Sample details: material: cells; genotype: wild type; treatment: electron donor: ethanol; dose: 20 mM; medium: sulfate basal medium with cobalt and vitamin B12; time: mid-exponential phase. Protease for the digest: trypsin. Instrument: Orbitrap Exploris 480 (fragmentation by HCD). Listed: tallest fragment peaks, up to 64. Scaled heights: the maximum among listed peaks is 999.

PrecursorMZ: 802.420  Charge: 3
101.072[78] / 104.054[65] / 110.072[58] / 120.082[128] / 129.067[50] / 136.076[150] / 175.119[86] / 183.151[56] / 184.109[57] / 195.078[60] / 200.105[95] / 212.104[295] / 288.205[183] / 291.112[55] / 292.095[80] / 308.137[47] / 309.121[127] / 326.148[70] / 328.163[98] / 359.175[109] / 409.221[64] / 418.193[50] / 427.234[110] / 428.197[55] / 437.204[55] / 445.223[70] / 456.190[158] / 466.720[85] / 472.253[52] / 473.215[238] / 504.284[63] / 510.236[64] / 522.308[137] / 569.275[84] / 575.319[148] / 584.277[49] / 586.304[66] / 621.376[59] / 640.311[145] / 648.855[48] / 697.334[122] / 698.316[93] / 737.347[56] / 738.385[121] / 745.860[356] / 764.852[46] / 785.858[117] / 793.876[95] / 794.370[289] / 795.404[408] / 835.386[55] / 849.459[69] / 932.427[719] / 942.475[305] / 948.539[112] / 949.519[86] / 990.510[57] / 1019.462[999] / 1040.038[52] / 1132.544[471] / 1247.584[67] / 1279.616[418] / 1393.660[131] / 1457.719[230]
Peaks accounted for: 175.119 y1 +R, 288.205 y2 +L, 504.284 y4 +TD, 575.319 y5 +A, 738.385 y6 +Y, 795.404 y7 +G, 942.475 y8 +F, 1247.584 y11 +SSM, 1457.719 y13 +PL, 129.067 b2 +AG, 200.105 b3 +A, 328.163 b4 +Q, 427.234 b5 +V, 849.459 b9, 948.539 b10 +V, 409.221 b5-H2O, 522.308 b6-H2O, 101.072 a2, 104.054 imm M, 110.072 imm H, 120.082 imm F, 136.076 imm Y
Match: AGAQVITAHVPLSSMFGYATDLR
Estimated confidence: near certain, 99%
Modifications: none
Theoretical neutral mass: 2404.2209 Da
Matched intensity: 31%
Cleavages seen: 14 of 22
Source protein: Elongation factor G (fusA, A0A4P6HNU5)
Neutral mass: 2404.238 Da